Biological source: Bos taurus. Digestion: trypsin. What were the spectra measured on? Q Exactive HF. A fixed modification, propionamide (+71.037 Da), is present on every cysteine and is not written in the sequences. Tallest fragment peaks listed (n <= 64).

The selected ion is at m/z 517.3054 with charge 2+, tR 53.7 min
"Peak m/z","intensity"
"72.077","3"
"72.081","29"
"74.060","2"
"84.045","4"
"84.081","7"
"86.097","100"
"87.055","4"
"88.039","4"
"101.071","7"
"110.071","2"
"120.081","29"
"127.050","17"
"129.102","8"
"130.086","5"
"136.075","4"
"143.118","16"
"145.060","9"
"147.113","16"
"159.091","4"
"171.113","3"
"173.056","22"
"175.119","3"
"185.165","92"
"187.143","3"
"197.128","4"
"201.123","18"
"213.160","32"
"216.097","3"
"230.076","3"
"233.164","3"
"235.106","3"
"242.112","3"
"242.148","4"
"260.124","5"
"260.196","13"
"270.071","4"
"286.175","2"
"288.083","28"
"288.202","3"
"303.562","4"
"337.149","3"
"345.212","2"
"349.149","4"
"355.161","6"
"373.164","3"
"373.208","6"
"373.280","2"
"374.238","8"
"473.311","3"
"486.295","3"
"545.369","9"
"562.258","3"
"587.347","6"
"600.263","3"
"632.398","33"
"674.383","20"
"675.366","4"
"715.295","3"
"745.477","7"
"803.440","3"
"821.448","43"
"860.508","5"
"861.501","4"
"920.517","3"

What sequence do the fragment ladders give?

Neutral precursor mass: 1032.596 Da, from m/z 517.3054 at charge 2+.

y series, reading in from the C-terminus, initial value water plus a proton (19.018):
y1 147.113: +128.095 = K
y2 260.196: +113.083 = L/I
y3 374.238: +114.042 = N
y4 473.311: +99.073 = V
y5 587.347: +114.036 = N
y6 674.383: +87.036 = S
y7 821.448: +147.065 = F
y8 920.517: +99.069 = V
Delta (MH+ - last y): 113.09 = L/I

The sequence assigned to this spectrum is LVFSNVNLK, and its computed mass is 1032.597 Da. These steps cannot tell L from I.

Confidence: 99%
Identified fragments:
* 147.113 = y1
* 260.196 = y2
* 374.238 = y3
* 473.311 = y4
* 587.347 = y5
* 674.383 = y6
* 821.448 = y7
* 920.517 = y8
* 213.160 = b2
* 129.102 = y1-H2O
* 130.086 = y1-NH3
* 803.440 = y7-H2O
* 185.165 = a2
* 235.106 = FS internal
* 349.149 = FSN internal
* 72.081 = V immonium
* 84.081 = K-NH3 immonium
* 86.097 = L/I immonium
* 87.055 = N immonium
* 120.081 = F immonium
Another precursor seems to contribute: GDDLSTAILK/2 at m/z 516.78, with b2 173.056, b3 288.083, y3 373.280, y5 545.369, y6 632.398, y7 745.477, y8 860.508